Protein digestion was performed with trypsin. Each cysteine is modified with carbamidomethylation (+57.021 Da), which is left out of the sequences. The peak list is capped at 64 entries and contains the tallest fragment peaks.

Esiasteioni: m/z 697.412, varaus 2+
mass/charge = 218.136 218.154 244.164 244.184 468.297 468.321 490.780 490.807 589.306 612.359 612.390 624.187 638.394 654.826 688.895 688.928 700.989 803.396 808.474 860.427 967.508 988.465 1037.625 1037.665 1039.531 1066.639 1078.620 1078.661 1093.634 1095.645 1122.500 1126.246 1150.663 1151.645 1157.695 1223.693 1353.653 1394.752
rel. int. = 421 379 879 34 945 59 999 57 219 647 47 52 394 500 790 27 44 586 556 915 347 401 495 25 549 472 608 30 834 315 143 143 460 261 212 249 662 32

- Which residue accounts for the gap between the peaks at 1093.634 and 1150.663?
  The gap is 57.029, which matches glycine (G), residue mass 57.021.

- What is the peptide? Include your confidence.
  GLQDVLRPTLGPK
Chance of being right: 99%

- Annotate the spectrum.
  244.164 y2 | 612.359 y6 | 490.807 y9 2+ | 1095.645 y10 | 1223.693 y11 | 490.780 b9 2+ | 1093.634 b10 | 1150.663 b11 | 1078.620 y10-NH3 | 688.895 parent-NH3 2+

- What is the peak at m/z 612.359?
  The annotation at m/z 612.359 is y6, which stands for the last 6 residues (PTLGPK), charge 1+.